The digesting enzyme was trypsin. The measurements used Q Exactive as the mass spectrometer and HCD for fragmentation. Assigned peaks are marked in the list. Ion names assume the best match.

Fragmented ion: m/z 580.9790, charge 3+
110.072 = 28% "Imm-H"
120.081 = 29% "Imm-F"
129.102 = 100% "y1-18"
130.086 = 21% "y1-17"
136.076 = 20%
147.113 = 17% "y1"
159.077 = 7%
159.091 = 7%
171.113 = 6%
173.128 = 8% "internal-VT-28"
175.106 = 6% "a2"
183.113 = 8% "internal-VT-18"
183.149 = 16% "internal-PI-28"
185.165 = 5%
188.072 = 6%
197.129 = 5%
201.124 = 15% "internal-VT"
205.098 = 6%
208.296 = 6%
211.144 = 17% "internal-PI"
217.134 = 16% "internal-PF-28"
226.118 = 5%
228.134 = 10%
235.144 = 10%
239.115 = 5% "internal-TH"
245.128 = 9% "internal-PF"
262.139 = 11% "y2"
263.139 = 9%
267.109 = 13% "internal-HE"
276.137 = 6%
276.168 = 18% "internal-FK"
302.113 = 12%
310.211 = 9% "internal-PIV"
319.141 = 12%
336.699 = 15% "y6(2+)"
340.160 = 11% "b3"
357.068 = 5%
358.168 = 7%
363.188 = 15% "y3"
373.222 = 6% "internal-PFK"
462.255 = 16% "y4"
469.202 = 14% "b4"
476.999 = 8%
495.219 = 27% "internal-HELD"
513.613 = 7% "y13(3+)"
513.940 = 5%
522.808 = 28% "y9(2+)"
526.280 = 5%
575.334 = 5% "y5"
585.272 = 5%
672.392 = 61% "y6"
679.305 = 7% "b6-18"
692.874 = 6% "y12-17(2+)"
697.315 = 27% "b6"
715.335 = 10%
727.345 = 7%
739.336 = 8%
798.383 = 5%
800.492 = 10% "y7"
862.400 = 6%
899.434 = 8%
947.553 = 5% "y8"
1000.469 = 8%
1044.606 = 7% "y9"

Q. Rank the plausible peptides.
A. {"TTHELDPFKPIVTDK": "firm"}